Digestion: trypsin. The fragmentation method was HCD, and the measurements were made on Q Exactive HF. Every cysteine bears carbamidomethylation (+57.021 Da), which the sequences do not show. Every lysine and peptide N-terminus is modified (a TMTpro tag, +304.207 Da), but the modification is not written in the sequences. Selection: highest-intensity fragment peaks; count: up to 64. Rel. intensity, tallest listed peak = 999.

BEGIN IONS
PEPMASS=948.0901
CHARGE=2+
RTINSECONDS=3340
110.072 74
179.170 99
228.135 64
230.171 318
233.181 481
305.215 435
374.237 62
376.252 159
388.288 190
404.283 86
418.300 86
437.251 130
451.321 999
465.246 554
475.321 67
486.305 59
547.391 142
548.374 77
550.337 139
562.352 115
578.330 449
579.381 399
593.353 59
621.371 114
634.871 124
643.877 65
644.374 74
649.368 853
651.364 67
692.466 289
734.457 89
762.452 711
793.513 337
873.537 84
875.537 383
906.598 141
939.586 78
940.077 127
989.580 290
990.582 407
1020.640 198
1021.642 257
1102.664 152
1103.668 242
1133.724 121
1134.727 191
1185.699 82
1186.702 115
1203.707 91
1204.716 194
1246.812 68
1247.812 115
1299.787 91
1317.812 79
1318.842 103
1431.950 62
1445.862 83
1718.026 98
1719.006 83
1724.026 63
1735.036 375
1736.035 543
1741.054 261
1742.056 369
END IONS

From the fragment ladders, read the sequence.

For precursor m/z 948.0901 and charge 2+: neutral mass 1894.166 Da.

y-ion series, C-terminus onward, starting at 19.018 (water plus a proton):
y1 451.321: +432.303 = K(+304.21)
y2 579.381: +128.060 = Q
y3 692.466: +113.085 = L/I
y4 793.513: +101.047 = T
y5 906.598: +113.085 = L/I
y6 1020.640: +114.042 = N
y7 1133.724: +113.084 = L/I
y8 1246.812: +113.088 = L/I
The last y ion falls 648.36 short of MH+, which corresponds to a gap (residues unknown)

b ladder as read from the N-terminus, with a proton (1.007) as the base:
b1 465.246: +464.239 = C(+57.02) with the terminal +304.21
b2 578.330: +113.084 = L/I
b3 649.368: +71.038 = A
b4 762.452: +113.084 = L/I
b5 875.537: +113.085 = L/I
b6 989.580: +114.043 = N
b7 1102.664: +113.084 = L/I
b8 1203.707: +101.043 = T
Last b -> MH+ - H2O (whole peptide): 673.46 = a gap (residues unknown)

We match the spectrum to CLALLNLTLQK, calculated mass 1894.157 Da. The ladders do not distinguish L from I.

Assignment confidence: 99%
Peak labels: {"y1": 451.321, "b3": 649.368, "b4": 762.452, "b1": 465.246, "b2": 578.330, "whole tag": 305.215, "y2": 579.381, "b5": 875.537, "y4": 793.513, "b6": 989.580, "y3": 692.466, "y6": 1020.640, "b7": 1102.664, "y5": 906.598, "a2": 550.337, "a1": 437.251, "y7": 1133.724, "y2-NH3": 562.352, "b8-H2O 13C": 1186.702, "a3": 621.371, "b8": 1203.707, "a4": 734.457, "b8-H2O": 1185.699, "y8": 1246.812, "internal-LN": 228.135}